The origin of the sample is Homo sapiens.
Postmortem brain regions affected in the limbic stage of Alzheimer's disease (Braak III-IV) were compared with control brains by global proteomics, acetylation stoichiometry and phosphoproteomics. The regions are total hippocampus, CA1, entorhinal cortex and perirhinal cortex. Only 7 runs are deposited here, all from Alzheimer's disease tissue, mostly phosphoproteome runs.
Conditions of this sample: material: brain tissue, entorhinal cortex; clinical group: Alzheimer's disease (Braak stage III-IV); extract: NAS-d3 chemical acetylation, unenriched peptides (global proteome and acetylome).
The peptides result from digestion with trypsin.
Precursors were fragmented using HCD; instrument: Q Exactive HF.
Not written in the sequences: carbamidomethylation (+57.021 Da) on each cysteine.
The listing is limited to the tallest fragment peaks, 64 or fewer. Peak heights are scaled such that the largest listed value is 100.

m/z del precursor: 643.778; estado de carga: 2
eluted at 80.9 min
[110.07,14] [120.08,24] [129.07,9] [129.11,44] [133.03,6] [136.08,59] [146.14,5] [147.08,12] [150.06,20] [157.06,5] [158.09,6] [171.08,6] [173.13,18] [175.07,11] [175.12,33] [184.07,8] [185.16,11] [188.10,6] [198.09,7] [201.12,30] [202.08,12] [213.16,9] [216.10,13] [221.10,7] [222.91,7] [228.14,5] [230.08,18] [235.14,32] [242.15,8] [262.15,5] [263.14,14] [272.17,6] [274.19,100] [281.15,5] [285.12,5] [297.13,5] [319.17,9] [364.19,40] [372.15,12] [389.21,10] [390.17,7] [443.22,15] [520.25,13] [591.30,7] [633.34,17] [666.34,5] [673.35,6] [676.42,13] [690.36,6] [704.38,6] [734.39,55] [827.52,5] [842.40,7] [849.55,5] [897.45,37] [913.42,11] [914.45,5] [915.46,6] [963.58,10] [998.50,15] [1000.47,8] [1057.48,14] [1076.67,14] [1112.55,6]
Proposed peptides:
1. NDGSAERPYFM 85%
Formula: C55H79N15O19S; Theoretical neutral mass: 1285.5397 Da; Share of listed intensity explained: 19%; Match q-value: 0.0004; Observed mass: 1285.541 Da
Fragment assignments:
[110.07,14] [n/a] [120.08,24] [imm. F] [129.07,9] [n/a] [129.11,44] [n/a] [133.03,6] [n/a] [136.08,59] [imm. Y] [146.14,5] [n/a] [147.08,12] [n/a] [150.06,20] [y1] [157.06,5] [n/a] [158.09,6] [n/a] [171.08,6] [n/a] [173.13,18] [n/a] [175.07,11] [n/a] [175.12,33] [n/a] [184.07,8] [n/a] [185.16,11] [n/a] [188.10,6] [n/a] [198.09,7] [n/a] [201.12,30] [n/a] [202.08,12] [a2] [213.16,9] [n/a] [216.10,13] [n/a] [221.10,7] [n/a] [222.91,7] [n/a] [228.14,5] [n/a] [230.08,18] [b2] [235.14,32] [n/a] [242.15,8] [n/a] [262.15,5] [n/a] [263.14,14] [n/a] [272.17,6] [n/a] [274.19,100] [n/a] [281.15,5] [n/a] [285.12,5] [n/a] [297.13,5] [y2] [319.17,9] [n/a] [364.19,40] [n/a] [372.15,12] [n/a] [389.21,10] [n/a] [390.17,7] [n/a] [443.22,15] [n/a] [520.25,13] [n/a] [591.30,7] [n/a] [633.34,17] [n/a] [666.34,5] [n/a] [673.35,6] [n/a] [676.42,13] [n/a] [690.36,6] [n/a] [704.38,6] [n/a] [734.39,55] [n/a] [827.52,5] [n/a] [842.40,7] [y6] [849.55,5] [n/a] [897.45,37] [n/a] [913.42,11] [y7] [914.45,5] [n/a] [915.46,6] [n/a] [963.58,10] [n/a] [998.50,15] [n/a] [1000.47,8] [y8] [1057.48,14] [y9] [1076.67,14] [n/a] [1112.55,6] [n/a]